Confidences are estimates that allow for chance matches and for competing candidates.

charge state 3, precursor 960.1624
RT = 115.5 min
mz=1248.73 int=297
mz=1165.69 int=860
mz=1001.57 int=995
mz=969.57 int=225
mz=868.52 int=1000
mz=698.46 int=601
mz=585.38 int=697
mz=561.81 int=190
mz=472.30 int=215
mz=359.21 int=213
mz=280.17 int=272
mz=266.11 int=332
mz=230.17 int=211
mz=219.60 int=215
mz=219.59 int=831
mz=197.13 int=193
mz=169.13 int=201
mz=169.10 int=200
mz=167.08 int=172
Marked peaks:
y8 868.52
y9 969.57
y11 1165.69
b1 359.21
b2 472.30
b3 585.38
b4 698.46
b7 1001.57
y12-H3PO4 1248.73
int. PA 169.10
int. PV-CO 169.13
int. PV 197.13
tag ion 230.17
First choice: (tmt)-ELILSSEPS(ph)PAVT(ph)PVTPTTLIAPR
How sure: high
Mods: a TMT 6/10/11-plex tag on the N-terminus, phosphorylation on S9 and phosphorylation on T13
Formula: C120[13C]4H211N28[15N]O44P2
Bonds covered: 8 of 23
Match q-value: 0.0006
Source protein: Sorting nexin-2 (Snx2, Q9CWK8)
Protein positions: 89-112
Species: Mus musculus

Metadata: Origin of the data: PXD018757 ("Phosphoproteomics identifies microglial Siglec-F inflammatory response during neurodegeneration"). Species of origin: Mus musculus. Proteolysis: trypsin. Ion dissociation was performed by HCD.